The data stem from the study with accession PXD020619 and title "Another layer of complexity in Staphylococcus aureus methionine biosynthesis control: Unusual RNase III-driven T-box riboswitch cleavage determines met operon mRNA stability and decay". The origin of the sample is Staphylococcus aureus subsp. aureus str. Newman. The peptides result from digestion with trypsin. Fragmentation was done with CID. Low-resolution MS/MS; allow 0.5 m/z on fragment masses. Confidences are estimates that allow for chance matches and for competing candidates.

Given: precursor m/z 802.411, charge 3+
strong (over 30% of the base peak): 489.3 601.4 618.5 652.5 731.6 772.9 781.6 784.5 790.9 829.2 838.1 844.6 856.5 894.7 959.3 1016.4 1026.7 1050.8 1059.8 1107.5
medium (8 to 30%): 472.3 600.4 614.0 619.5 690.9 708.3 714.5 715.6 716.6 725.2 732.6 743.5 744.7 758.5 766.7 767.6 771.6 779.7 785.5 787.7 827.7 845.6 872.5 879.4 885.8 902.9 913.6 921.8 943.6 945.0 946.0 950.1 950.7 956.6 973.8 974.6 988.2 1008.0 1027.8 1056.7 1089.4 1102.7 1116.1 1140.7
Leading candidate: HFMVDILGLNYEELLENSIR
Estimated confidence: 0.99
Mods: none
Elemental formula: C108H169N27O33S
Bonds covered: 13 of 19
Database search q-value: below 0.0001
Protein match: Uncharacterized protein (NWMN_1324, A0A0H3KGE4)
Annotation: {"y4": 489.3, "y5": 618.5, "y6": 731.6, "y7": 844.6, "y8": 973.8, "y9": 1102.7, "b6": 743.5, "b7": 856.5, "b8": 913.6, "b9": 1026.7, "b10": 1140.7, "b11++": 652.5, "b13++": 781.6, "b14++": 838.1, "b15++": 894.7, "b16++": 959.3, "b17++": 1016.4, "b18++": 1059.8, "y4-NH3": 472.3, "y6-NH3": 714.5, "y8-NH3": 956.6, "y5 isotope": 619.5, "y6 isotope": 732.6, "b6 isotope": 744.7, "y7 isotope": 845.6, "b9 isotope": 1027.8}